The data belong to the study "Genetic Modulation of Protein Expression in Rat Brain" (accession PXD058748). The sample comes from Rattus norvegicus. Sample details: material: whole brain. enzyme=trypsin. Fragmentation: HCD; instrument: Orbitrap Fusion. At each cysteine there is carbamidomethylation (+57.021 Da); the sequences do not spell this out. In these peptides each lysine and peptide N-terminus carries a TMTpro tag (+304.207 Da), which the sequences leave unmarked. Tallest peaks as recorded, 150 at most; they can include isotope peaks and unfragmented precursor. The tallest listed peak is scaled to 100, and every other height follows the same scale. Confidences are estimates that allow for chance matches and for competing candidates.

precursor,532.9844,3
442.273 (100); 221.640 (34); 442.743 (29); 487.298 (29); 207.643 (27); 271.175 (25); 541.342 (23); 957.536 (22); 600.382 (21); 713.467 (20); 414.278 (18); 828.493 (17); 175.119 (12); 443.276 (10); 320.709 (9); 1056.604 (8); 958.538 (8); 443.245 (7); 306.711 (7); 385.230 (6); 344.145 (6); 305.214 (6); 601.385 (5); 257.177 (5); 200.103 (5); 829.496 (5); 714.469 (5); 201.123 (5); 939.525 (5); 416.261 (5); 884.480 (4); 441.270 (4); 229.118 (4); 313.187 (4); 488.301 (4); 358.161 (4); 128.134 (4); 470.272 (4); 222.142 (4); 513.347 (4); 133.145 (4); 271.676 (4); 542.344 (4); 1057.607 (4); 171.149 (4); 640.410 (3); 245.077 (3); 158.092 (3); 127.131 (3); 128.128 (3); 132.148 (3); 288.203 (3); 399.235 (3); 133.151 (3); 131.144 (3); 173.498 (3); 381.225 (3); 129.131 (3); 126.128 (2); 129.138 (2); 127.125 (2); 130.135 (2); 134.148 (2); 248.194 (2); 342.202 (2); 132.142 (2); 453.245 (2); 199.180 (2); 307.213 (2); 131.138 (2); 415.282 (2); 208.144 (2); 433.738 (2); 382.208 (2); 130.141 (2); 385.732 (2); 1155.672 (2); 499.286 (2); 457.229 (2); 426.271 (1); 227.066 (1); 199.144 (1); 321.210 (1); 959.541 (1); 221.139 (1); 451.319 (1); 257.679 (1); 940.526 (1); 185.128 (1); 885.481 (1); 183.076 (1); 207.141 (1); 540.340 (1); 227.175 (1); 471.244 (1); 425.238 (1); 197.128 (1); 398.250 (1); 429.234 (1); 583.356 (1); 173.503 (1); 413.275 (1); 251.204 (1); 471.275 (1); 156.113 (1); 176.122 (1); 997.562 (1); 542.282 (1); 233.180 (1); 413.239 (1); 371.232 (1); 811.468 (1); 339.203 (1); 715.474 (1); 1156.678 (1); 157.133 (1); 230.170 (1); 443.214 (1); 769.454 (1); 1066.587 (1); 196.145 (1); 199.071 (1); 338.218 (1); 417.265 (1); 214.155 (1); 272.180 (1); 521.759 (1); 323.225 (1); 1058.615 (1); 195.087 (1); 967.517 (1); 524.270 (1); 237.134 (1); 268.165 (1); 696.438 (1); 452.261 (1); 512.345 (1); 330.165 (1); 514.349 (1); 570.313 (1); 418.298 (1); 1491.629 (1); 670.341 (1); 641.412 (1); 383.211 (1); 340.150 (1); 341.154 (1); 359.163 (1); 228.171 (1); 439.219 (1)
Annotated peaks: 175.119 y(1) +R | 288.203 y(2) +I | 416.261 y(3) +Q | 487.298 y(4) +A | 600.382 y(5) +I | 713.467 y(6) +L | 828.493 y(7) +D | 957.536 y(8) +E | 1056.604 y(9) +V | 1155.672 y(10) +V | 442.273 b(1) +H | 221.640 b(1)²⁺ | 541.342 b(2) +V | 271.175 b(2)²⁺ | 640.410 b(3) +V | 320.709 b(3)²⁺ | 769.454 b(4) +E | 385.230 b(4)²⁺ | 884.480 b(5) +D | 442.743 b(5)²⁺ | 997.562 b(6) +L | 499.286 b(6)²⁺ | 158.092 y(1)-NH3 | 398.250 y(3)-H2O | 399.235 y(3)-NH3 | 470.272 y(4)-NH3 | 583.356 y(5)-NH3 | 696.438 y(6)-NH3 | 811.468 y(7)-NH3 | 939.525 y(8)-H2O | 433.738 b(5)-H2O²⁺ | 414.278 a(1) | 513.347 a(2) | 157.133 IA-CO internal | 171.149 VV-CO internal | 185.128 IA internal | 199.144 VV internal | 199.180 LI-CO internal | 200.103 AQ internal | 201.123 VE-CO internal | 227.066 ED-H2O internal | 227.175 LI internal | 229.118 VE internal | 245.077 ED internal | 313.187 IAQ internal | 340.150 EDL-H2O internal | 342.202 DLI internal | 344.145 VED internal | 358.161 EDL internal | 413.239 DLIA internal | 426.271 LIAQ internal | 443.214 VVED internal | 457.229 VEDL internal | 471.244 EDLI internal | 305.214 intact tag | 126.128 reporter ion | 127.125 reporter ion | 127.131 reporter ion | 128.128 reporter ion | 128.134 reporter ion | 129.131 reporter ion | 129.138 reporter ion | 130.135 reporter ion | 130.141 reporter ion | 131.138 reporter ion | 131.144 reporter ion | 132.142 reporter ion | 132.148 reporter ion | 133.145 reporter ion | 133.151 reporter ion | 134.148 reporter ion | 176.122 y(1) 13C | 222.142 b(1)²⁺ 13C | 271.676 b(2)²⁺ 13C | 272.180 b(2)²⁺ 13C2 | 321.210 b(3)²⁺ 13C | 359.163 EDL internal 13C | 385.732 b(4)²⁺ 13C | 415.282 a(1) 13C | 417.265 y(3) 13C | 443.245 b(5)²⁺ 13C | 471.275 y(4)-NH3 13C | 488.301 y(4) 13C | 514.349 a(2) 13C | 542.344 b(2) 13C | 601.385 y(5) 13C | 641.412 b(3) 13C | 714.469 y(6) 13C | 715.474 y(6) 13C2 | 829.496 y(7) 13C | 885.481 b(5) 13C | 940.526 y(8)-H2O 13C | 958.538 y(8) 13C | 959.541 y(8) 13C2 | 1057.607 y(9) 13C | 1058.615 y(9) 13C2 | 1156.678 y(10) 13C
Ranking:
1. HVVEDLIAQIR	0.99
Mods: only the fixed ones | Backbone bonds with an ion: 10 of 10 | Protein's organism: Rattus norvegicus